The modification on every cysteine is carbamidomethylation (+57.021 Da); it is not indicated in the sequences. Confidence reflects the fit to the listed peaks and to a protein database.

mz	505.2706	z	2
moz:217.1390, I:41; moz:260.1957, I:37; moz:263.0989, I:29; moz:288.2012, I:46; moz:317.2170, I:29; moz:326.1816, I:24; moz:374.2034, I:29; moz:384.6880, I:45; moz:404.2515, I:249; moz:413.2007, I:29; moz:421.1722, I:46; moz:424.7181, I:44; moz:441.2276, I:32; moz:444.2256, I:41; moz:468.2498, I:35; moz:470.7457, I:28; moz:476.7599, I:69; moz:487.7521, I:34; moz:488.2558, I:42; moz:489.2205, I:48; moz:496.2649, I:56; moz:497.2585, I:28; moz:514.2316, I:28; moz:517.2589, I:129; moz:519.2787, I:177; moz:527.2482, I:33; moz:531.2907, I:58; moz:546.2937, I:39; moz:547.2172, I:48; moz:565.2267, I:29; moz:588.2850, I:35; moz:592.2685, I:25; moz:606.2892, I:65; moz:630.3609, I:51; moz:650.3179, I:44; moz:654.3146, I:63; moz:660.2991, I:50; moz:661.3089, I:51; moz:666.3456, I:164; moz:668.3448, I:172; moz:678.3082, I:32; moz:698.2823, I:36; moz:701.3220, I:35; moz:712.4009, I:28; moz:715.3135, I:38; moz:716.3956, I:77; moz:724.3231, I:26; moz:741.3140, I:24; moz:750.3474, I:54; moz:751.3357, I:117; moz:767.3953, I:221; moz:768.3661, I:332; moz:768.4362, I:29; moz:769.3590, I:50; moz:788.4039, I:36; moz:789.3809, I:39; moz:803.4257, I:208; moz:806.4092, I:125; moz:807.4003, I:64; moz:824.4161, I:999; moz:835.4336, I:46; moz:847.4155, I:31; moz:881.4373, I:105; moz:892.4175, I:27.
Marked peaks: y2 at 260.20 | y3 at 317.22 | y4 at 404.25 | y5 at 519.28 | y6 at 666.35 | y7 at 767.40 | y8 at 824.42 | y9²⁺ at 476.76 | b6 at 606.29 | b8 at 750.35 | y8-H2O at 806.41 | y9-NH3²⁺ at 468.25 | b4-H2O at 326.18 | b6-H2O at 588.29 | precursor-H2O²⁺ at 496.26 | internal GTFD at 421.17
Putative peptide: GKGTFDSGLK, 0.99
Modified residues: none | Molecular formula: C44H72N12O15 | Matched intensity: 47% | Cleavages seen: 8 of 9 | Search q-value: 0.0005 | Residues whose order the peaks leave open: L9-K10

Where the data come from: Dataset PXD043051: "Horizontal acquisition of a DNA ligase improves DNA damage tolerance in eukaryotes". The sample material stems from Adineta vaga. Experimental condition: material: whole animal soluble protein extract. The proteins underwent trypsin digestion. Mass spectrometer used: timsTOF Pro.